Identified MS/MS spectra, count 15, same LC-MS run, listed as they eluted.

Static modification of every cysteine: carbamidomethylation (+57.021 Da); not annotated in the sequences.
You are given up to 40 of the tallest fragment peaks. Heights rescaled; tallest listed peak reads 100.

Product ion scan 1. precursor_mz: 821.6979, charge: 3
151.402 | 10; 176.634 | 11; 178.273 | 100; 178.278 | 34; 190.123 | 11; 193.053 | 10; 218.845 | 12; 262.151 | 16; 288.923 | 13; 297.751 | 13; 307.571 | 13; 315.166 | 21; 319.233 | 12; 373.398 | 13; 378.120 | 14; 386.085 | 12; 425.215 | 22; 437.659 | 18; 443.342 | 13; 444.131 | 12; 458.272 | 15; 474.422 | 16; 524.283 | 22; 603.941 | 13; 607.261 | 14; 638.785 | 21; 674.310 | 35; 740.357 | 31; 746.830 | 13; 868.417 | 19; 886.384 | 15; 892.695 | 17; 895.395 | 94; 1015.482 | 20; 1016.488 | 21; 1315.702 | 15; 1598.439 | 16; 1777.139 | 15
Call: NSLGSSQPSNSQNM[+15.9949]FQSEVYSR [probable, 90%]
Fragment matches: y2 (262.151) | y3 (425.215) | y4 (524.283) | y6 (740.357) | y7 (868.417) | y8 (1015.482) | y10++ (638.785) | y15++ (895.395) | b3 (315.166) | b7 (674.310) | y15-H2O++ (886.384) | y8 M+1 (1016.488)

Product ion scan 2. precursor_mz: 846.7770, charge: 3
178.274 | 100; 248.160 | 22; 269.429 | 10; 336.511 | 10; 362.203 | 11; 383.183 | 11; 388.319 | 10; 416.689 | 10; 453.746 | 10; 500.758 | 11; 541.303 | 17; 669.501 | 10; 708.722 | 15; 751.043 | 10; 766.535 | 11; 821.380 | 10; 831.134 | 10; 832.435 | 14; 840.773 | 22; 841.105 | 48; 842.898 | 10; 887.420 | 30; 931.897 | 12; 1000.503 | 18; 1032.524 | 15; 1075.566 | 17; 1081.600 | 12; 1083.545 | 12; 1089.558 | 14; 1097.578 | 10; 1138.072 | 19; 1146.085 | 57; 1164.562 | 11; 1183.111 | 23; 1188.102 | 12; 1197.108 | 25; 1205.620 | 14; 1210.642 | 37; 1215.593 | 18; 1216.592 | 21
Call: VSNDRESVLTNIEVYRTSLNTK [probable, 90%]
Fragment matches: y2 (248.160) | y3 (362.203) | y9 (1081.600) | y9++ (541.303) | y10 (1210.642) | b8 (887.420) | b9 (1000.503) | b9++ (500.758) | b11 (1215.593) | b18++ (1032.524) | b20++ (1146.085) | b10-H2O (1083.545) | b21-NH3++ (1188.102) | parent-H2O+++ (840.773) | parent-NH3+++ (841.105) | b11 M+1 (1216.592)

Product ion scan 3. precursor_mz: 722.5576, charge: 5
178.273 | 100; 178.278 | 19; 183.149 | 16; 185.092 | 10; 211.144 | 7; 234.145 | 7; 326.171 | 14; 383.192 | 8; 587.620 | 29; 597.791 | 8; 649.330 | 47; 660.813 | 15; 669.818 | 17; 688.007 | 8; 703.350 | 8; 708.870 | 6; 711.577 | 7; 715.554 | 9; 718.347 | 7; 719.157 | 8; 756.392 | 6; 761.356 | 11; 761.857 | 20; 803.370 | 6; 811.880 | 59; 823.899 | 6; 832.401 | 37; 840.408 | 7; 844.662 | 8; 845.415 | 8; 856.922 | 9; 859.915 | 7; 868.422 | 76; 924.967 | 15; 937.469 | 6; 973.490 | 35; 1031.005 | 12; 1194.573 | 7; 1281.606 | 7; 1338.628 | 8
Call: SPASSEAHLNLSSGPIDPILTGNIGNRYSHSSDSK [probable, 90%]
Fragment matches: y2 (234.145) | y14++ (761.356) | y15++ (811.880) | y16++ (868.422) | y17++ (924.967) | y18++ (973.490) | y18+++ (649.330) | y19++ (1031.005) | b2 (185.092) | b12 (1194.573) | b12++ (597.791) | b13 (1281.606) | b14 (1338.628) | b14++ (669.818) | b15++ (718.347) | b17++ (832.401) | b19++ (937.469) | y15-NH3++ (803.370) | y16-NH3++ (859.915) | b14-H2O++ (660.813) | parent-NH3^5 (719.157) | PI-CO internal (183.149) | PI internal (211.144) | PID internal (326.171) | GPID internal (383.192)

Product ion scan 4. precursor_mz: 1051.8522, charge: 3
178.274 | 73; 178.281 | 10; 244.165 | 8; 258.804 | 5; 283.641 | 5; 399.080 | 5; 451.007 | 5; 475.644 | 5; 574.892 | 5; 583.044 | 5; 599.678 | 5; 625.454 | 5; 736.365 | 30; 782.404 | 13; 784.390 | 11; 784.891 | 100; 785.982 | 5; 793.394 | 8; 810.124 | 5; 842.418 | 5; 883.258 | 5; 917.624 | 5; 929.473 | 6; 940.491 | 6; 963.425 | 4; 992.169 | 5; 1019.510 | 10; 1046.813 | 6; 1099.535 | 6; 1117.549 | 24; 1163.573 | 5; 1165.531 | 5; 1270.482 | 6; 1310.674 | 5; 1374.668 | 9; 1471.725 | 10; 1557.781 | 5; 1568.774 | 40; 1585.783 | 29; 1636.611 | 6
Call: TSGSSNINDKIPGQSVPPPNSFFPQEPSPK [probable, 90%]
Fragment matches: y2 (244.165) | y7 (782.404) | y8 (929.473) | y10 (1163.573) | y12 (1374.668) | y13 (1471.725) | y13++ (736.365) | y14 (1568.774) | y14++ (784.891) | y24++ (1310.674) | b11 (1117.549) | b16 (1585.783) | b16++ (793.394) | b11-H2O (1099.535) | b16-H2O++ (784.390) | a16 (1557.781)

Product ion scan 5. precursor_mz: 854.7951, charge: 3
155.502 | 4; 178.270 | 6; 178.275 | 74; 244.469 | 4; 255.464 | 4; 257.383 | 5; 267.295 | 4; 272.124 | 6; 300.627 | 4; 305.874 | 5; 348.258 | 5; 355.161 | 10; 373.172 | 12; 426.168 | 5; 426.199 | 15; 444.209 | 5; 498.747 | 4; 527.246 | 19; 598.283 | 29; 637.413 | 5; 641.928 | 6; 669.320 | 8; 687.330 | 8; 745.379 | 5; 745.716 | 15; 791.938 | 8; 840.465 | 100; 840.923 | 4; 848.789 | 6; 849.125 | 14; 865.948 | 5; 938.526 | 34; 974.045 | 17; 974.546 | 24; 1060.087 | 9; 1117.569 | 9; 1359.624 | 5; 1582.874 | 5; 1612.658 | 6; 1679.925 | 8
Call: [+42.0106]-SAATATAAPVPPPVGISNLPNQRYK [probable, 90%]
Fragment matches: y14 (1582.874) | y14++ (791.938) | y15 (1679.925) | y15++ (840.465) | y17++ (938.526) | y18++ (974.045) | y20++ (1060.087) | b3 (272.124) | b4 (373.172) | b5 (444.209) | b8 (687.330) | b4-H2O (355.161) | b5-H2O (426.199) | b6-H2O (527.246) | b7-H2O (598.283) | b8-H2O (669.320) | parent-H2O+++ (848.789) | parent-NH3+++ (849.125) | y18++ M+1 (974.546)

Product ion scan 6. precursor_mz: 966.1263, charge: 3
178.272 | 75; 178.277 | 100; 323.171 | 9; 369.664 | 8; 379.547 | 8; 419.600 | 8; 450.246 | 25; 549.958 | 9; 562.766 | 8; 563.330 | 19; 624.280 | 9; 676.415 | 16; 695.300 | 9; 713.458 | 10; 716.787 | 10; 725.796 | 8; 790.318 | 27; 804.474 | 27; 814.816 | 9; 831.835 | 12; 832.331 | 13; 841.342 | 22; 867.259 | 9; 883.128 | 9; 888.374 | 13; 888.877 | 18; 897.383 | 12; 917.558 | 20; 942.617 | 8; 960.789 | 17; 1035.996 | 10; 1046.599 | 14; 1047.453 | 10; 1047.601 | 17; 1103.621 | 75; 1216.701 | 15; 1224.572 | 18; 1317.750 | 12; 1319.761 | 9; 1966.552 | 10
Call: VEDHDVHSNESSNETIGEIQLLFQR [probable, 90%]
Fragment matches: y3 (450.246) | y4 (563.330) | y5 (676.415) | y6 (804.474) | y7 (917.558) | y8 (1046.599) | y9 (1103.621) | y10 (1216.701) | y11 (1317.750) | b6 (695.300) | b13++ (725.796) | b14++ (790.318) | b16++ (897.383) | b13-H2O++ (716.787) | b15-H2O++ (831.835) | b15-NH3++ (832.331) | b16-H2O++ (888.374) | b16-NH3++ (888.877) | y8 M+1 (1047.601)

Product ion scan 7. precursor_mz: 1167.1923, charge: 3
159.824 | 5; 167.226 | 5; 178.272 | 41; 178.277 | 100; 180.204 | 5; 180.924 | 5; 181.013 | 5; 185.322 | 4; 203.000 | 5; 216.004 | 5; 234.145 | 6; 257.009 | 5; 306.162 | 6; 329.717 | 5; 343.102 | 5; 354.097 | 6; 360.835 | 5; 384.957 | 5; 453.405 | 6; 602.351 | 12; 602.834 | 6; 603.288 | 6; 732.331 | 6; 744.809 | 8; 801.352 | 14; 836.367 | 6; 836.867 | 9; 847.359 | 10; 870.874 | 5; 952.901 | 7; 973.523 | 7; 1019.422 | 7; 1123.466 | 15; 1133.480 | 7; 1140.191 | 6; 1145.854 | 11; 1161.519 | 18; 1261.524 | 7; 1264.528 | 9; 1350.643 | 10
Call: RFSPDEDFEHNNLSSM[+15.9949]NLDFDIEEGPITSK [probable, 90%]
Fragment matches: y2 (234.145) | y6 (602.351) | y9 (973.523) | y12 (1350.643) | b5 (603.288) | b6 (732.331) | b7 (847.359) | b9 (1123.466) | b12++ (744.809) | b13++ (801.352) | b16-H2O++ (952.901) | parent-CH4SO+++ (1145.854) | parent-NH3+++ (1161.519)

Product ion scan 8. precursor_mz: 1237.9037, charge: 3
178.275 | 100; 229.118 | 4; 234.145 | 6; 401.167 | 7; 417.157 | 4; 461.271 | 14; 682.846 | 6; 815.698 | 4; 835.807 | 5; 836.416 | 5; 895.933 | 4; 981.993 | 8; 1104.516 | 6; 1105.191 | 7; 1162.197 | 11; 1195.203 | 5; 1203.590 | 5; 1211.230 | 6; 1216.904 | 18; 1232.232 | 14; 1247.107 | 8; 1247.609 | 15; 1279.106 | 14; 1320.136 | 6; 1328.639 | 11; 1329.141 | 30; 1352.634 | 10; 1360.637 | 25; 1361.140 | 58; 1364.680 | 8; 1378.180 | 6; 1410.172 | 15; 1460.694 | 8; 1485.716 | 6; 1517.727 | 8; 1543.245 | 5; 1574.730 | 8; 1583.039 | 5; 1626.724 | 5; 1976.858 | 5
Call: LDGDYNNTVYSSEQYIQELDKREDM[+15.9949]IDQVSK [probable, 90%]
Fragment matches: y2 (234.145) | y4 (461.271) | y7 (836.416) | y11 (1364.680) | y11++ (682.846) | y16++ (981.993) | y21++ (1279.106) | y22++ (1360.637) | y23++ (1410.172) | y24++ (1460.694) | y25++ (1517.727) | y26++ (1574.730) | b2 (229.118) | b4 (401.167) | y21-CH4SO++ (1247.107) | y22-CH4SO++ (1328.639) | y23-CH4SO++ (1378.180) | y25-CH4SO++ (1485.716) | parent-NH3+++ (1232.232) | y21-CH4SO++ M+1 (1247.609) | y22-CH4SO++ M+1 (1329.141) | y22++ M+1 (1361.140)

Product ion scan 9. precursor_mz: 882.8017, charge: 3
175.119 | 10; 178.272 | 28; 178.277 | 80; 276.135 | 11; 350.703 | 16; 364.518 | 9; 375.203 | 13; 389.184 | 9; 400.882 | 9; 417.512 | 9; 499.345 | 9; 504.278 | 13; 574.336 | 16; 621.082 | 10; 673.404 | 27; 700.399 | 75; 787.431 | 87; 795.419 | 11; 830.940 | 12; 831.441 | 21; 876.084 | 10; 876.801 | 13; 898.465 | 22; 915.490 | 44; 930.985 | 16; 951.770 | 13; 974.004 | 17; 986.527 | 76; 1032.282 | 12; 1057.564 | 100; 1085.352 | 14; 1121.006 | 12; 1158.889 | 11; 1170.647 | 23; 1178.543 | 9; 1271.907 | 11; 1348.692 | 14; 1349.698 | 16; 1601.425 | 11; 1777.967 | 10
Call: AKNFLVFQGDVEQIAAQSPVELSR [probable, 90%]
Fragment matches: y1 (175.119) | y4 (504.278) | y6 (700.399) | y6++ (350.703) | y7 (787.431) | y8 (915.490) | y9 (986.527) | y10 (1057.564) | y11 (1170.647) | b5 (574.336) | b6 (673.404) | b12 (1348.692) | b14++ (795.419) | b15++ (830.940) | b18++ (974.004) | y8-NH3 (898.465) | parent-H2O+++ (876.801) | FQ internal (276.135) | NFL internal (375.203) | b15++ M+1 (831.441) | b12 M+1 (1349.698)

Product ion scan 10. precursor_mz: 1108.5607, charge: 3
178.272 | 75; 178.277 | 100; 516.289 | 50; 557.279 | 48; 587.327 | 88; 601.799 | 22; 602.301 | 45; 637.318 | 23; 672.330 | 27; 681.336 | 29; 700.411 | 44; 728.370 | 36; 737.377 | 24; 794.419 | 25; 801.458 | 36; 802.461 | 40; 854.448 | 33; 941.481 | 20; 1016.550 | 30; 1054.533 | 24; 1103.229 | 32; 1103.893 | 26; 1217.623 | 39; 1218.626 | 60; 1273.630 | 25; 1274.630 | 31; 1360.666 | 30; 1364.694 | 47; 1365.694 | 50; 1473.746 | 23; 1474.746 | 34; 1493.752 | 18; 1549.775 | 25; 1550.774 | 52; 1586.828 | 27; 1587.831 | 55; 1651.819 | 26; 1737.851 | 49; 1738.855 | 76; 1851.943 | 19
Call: RQSNAPSLSNFASLISTGQFNSSQTLANNLR [confident, 99%]
Fragment matches: y4 (516.289) | y5 (587.327) | y6 (700.411) | y7 (801.458) | y9 (1016.550) | y11 (1217.623) | y12 (1364.694) | y14 (1549.775) | y16 (1737.851) | b5 (557.279) | b8 (854.448) | b9 (941.481) | b11++ (601.799) | b12 (1273.630) | b12++ (637.318) | b13 (1360.666) | b14 (1473.746) | b14++ (737.377) | b15 (1586.828) | y13-H2O (1474.746) | b14-H2O++ (728.370) | b12 M+1 (1274.630) | y12 M+1 (1365.694) | y16 M+1 (1738.855)

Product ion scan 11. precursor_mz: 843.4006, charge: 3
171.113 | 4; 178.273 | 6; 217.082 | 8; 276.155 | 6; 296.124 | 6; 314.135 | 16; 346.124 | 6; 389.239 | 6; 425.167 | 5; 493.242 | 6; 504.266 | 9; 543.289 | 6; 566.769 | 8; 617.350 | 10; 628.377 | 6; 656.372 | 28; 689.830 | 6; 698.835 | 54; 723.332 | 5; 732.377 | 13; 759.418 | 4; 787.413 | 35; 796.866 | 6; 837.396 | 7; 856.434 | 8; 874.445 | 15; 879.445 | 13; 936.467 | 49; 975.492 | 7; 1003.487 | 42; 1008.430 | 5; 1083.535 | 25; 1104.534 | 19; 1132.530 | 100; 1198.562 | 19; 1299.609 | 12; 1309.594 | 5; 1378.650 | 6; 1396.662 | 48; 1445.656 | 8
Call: RLGESIMSEEPTDFGFDLDIEK [confident, 99%]
Fragment matches: y2 (276.155) | y3 (389.239) | y4 (504.266) | y5 (617.350) | y6 (732.377) | y7 (879.445) | y8 (936.467) | y9 (1083.535) | y10 (1198.562) | y11 (1299.609) | y12 (1396.662) | y12++ (698.835) | b5 (543.289) | b6 (656.372) | b7 (787.413) | b8 (874.445) | b9 (1003.487) | b10 (1132.530) | b10++ (566.769) | b13 (1445.656) | b13++ (723.332) | b14++ (796.866) | y12-H2O (1378.650) | y12-H2O++ (689.830) | b8-H2O (856.434) | b9-H2O++ (493.242) | a6 (628.377) | a7 (759.418) | a9 (975.492) | a10 (1104.534) | parent-H2O+++ (837.396) | LG internal (171.113) | ES internal (217.082) | PTD-H2O internal (296.124) | PTD internal (314.135) | SEE internal (346.124)

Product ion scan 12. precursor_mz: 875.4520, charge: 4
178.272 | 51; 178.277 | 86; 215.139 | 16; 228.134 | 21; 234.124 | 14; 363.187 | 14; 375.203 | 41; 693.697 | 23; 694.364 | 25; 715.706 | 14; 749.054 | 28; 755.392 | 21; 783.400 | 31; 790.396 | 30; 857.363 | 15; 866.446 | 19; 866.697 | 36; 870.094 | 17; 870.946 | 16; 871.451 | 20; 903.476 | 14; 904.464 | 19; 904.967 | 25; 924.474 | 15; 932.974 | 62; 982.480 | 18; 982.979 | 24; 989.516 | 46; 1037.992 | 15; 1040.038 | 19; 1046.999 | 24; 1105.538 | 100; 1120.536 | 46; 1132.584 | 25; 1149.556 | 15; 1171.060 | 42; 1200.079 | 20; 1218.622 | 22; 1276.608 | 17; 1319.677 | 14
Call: EISAAHNKLNITSDALEGITTTIDSLNAELESK [probable, 90%]
Fragment matches: y3 (363.187) | y7 (790.396) | y8 (903.476) | y10 (1105.538) | y11 (1218.622) | y12 (1319.677) | b15++ (783.400) | b17++ (904.464) | b18++ (932.974) | b19++ (989.516) | b20++ (1040.038) | b20+++ (693.697) | b22-NH3++ (1132.584) | a2 (215.139) | parent-H2O++++ (870.946) | LN internal (228.134) | b17++ M+1 (904.967)

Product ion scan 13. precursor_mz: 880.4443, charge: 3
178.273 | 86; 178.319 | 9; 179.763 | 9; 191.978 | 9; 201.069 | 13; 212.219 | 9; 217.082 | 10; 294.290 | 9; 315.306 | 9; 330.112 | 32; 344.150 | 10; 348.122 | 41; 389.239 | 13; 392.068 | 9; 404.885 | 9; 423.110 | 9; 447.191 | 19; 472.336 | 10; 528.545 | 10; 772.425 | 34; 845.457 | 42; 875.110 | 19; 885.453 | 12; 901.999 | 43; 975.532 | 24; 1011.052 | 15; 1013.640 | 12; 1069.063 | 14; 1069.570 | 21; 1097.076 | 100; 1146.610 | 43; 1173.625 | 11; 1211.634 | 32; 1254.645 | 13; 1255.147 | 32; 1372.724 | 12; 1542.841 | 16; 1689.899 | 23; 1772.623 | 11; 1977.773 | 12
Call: MSEVGDAFIFGLQDELKELQLEK [probable, 90%]
Fragment matches: y3 (389.239) | y11 (1372.724) | y13 (1542.841) | y14 (1689.899) | y14++ (845.457) | y15++ (901.999) | y16++ (975.532) | y17++ (1011.052) | y19++ (1097.076) | y20++ (1146.610) | y22++ (1254.645) | b3 (348.122) | b4 (447.191) | b2-H2O (201.069) | b3-H2O (330.112) | SE internal (217.082) | y22++ M+1 (1255.147)

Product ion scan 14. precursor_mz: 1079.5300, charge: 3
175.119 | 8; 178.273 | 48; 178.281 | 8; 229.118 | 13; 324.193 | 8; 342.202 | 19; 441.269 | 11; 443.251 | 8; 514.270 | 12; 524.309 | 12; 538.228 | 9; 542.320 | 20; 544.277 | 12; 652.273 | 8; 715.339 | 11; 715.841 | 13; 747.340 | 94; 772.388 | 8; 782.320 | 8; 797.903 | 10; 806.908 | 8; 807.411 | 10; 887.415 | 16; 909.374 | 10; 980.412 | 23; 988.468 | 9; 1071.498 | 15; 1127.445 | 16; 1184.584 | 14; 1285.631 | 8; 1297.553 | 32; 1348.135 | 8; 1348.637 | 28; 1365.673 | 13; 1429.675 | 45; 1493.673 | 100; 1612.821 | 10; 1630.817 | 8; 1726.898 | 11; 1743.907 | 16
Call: EVLVTPGLEFLDDTTIPVGLM[+15.9949]AQENSM[+15.9949]ER [probable, 90%]
Fragment matches: y1 (175.119) | y4 (538.228) | y5 (652.273) | y7 (909.374) | y8 (980.412) | y9 (1127.445) | y11 (1297.553) | y13 (1493.673) | y13++ (747.340) | y24++ (1348.135) | b2 (229.118) | b3 (342.202) | b4 (441.269) | b5 (542.320) | b15 (1630.817) | b16 (1743.907) | y13-CH4SO (1429.675) | y13-CH4SO++ (715.339) | b3-H2O (324.193) | b5-H2O (524.309) | b15-H2O (1612.821) | PVGLM[+15.9949] internal (514.270) | PGLEF internal (544.277) | y13-CH4SO++ M+1 (715.841)

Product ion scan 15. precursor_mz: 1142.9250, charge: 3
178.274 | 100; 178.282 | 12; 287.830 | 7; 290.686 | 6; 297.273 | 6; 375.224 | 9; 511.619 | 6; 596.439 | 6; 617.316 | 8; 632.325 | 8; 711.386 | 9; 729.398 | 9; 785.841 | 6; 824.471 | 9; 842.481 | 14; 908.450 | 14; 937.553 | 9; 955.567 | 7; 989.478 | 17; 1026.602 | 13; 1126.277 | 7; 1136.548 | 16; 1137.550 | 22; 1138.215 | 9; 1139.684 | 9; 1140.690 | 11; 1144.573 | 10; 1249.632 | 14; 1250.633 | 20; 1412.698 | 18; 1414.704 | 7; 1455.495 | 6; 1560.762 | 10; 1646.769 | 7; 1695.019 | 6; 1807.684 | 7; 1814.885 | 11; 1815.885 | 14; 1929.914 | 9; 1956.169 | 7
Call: TVCAIALILAIQMVDPASFYLFDEIDAALDK [probable, 90%]
Fragment matches: y3 (375.224) | y6 (632.325) | y9 (989.478) | y10 (1136.548) | y11 (1249.632) | y12 (1412.698) | y16 (1814.885) | y17 (1929.914) | b7 (729.398) | b8 (842.481) | b9 (955.567) | b10 (1026.602) | b11 (1139.684) | b7-H2O (711.386) | b8-H2O (824.471) | b9-H2O (937.553) | y10 M+1 (1137.550) | b11 M+1 (1140.690) | y11 M+1 (1250.633) | y16 M+1 (1815.885)

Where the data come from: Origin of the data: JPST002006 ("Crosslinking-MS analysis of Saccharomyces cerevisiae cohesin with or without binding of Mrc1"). Sample organism: Saccharomyces cerevisiae. Sample conditions: material: purified proteins (cohesin, Tof1-Csm3, Chl1); treatment: with Mrc1; extract: size exclusion chromatography crosslink enrichment; fraction: SEC fraction 7. The peptides result from digestion with trypsin. The mass spectrometer was Orbitrap Fusion Lumos.